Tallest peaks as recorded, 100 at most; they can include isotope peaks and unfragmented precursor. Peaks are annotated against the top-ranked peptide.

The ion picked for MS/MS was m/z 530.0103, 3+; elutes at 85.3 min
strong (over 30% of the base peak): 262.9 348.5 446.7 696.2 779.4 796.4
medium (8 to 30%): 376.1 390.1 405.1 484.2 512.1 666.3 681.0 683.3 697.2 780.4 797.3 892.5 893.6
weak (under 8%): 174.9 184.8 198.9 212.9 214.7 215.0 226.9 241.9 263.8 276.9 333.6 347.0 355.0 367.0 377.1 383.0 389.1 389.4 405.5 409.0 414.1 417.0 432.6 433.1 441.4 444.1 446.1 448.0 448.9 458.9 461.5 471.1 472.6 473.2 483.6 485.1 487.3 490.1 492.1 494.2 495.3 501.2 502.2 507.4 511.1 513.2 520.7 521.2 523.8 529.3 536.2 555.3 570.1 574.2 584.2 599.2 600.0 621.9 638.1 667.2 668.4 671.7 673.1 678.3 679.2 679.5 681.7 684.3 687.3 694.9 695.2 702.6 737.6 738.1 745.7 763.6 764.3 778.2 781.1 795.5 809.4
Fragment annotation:
484.2: y4
599.2: y5 +D
696.2: y6 +P
348.5: y6^2+
809.4: y7 +L
405.1: y7^2+
687.3: y12^2+
215.0: b2 +TI
666.3: b6
333.6: b6^2+
779.4: b7 +I
390.1: b7^2+
892.5: b8 +L
446.7: b8^2+
495.3: b9^2+ +P
485.1: y4 iso1
667.2: b6 iso1
697.2: y6 iso1
780.4: b7 iso1
893.6: b8 iso1
ID: TIKPLIILPDPVLR
Assignment confidence: near certain
Close rivals: nothing close
Modifications: none | Molecular formula: C76H134N18O18 | Theoretical neutral mass: 1587.0123 Da | Precursor error: -2.1 ppm | Share of listed intensity explained: 50% | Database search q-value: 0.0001 | Observed mass: 1587.009 Da

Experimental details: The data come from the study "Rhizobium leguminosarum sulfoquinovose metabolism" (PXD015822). Sample from Rhizobium cf. leguminosarum. The sample: material: whole cell lysate; treatment: sulfoquinovose. The peptides result from digestion with trypsin. Mass spectrometer: LTQ Orbitrap Elite. Fragmentation method: CID. Fragments were measured at unit resolution, so match them within 0.5 m/z.